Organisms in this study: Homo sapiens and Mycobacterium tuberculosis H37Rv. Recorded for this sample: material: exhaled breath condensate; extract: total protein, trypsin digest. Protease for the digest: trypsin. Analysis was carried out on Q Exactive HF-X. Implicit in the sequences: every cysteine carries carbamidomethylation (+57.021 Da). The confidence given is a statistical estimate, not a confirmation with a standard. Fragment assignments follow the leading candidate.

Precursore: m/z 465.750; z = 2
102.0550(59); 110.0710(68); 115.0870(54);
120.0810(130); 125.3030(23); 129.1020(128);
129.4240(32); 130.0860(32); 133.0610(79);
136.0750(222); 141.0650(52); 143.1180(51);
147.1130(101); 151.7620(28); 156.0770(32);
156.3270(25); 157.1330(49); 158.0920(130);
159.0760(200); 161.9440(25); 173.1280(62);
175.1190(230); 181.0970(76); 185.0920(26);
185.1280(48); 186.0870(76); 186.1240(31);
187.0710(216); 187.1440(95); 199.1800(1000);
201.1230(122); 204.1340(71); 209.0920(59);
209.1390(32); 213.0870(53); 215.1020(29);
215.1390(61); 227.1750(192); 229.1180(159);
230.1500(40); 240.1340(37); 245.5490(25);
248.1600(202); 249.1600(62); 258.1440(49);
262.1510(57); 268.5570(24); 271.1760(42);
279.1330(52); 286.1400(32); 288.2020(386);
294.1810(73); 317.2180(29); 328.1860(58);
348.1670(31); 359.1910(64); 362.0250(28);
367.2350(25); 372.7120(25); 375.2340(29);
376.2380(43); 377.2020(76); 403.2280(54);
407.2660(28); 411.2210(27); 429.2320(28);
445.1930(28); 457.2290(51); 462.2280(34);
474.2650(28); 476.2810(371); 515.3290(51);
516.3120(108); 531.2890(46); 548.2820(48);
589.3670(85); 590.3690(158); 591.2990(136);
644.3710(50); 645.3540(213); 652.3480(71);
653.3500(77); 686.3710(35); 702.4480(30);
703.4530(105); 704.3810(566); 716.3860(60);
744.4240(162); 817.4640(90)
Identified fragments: 175.1190: y1 | 288.2020: y2 | 403.2280: y3 | 516.3120: y4 | 645.3540: y5 | 744.4240: y6 | 372.7120: y6++ | 187.0710: b2 | 286.1400: b3 | 158.0920: y1-NH3 | 271.1760: y2-NH3 | 159.0760: a2 | 258.1440: a3 | 457.2290: prec-NH3++ | 102.0550: immonium E
ID: DAVELDLR (prob. 99%)
PTMs: none
Chemical formula: C39H67N11O15
Calculated monoisotopic mass: 929.4818 Da
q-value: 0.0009
Source protein: ATP synthase subunit b (atpF, P9WPV5)
Protein positions: 138-145
Organism: Mycobacterium tuberculosis